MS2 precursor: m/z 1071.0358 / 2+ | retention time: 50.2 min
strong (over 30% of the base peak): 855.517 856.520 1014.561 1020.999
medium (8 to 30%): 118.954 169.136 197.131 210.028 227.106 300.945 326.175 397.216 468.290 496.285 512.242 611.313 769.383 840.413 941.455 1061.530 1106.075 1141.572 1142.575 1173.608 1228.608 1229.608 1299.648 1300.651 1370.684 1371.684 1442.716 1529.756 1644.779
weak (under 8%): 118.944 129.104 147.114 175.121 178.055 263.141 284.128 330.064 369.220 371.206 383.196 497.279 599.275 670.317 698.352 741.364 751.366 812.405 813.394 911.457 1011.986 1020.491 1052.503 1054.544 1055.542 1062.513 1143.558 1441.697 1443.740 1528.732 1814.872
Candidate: VPEGLDSAAASSITCAGVTTYK [strong]
Modified residues: none; Elemental formula: C91H149N23O34S; Intensity explained: 20%; Cleavages seen: 12 of 21; Order not fixed by the main ion series: V1-P2, S12-T14, C15-Y21
Annotated peaks: 129.104 y(1)-H2O, 147.114 y(1), 169.136 a(2), 197.131 b(2), 326.175 b(3), 383.196 b(4), 468.290 a(5), 496.285 b(5), 611.313 b(6), 698.352 b(7), 751.366 b(8)-H2O, 769.383 b(8), 840.413 b(9), 911.457 b(10), 1062.513 parent-NH3++, 1143.558 y(11), 1299.648 b(14), 1443.740 y(15)

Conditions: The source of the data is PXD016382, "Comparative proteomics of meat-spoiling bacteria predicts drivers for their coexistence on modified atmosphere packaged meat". The digestion used trypsin. Instrument used: Q Exactive HF-X. Fragmentation used: HCD.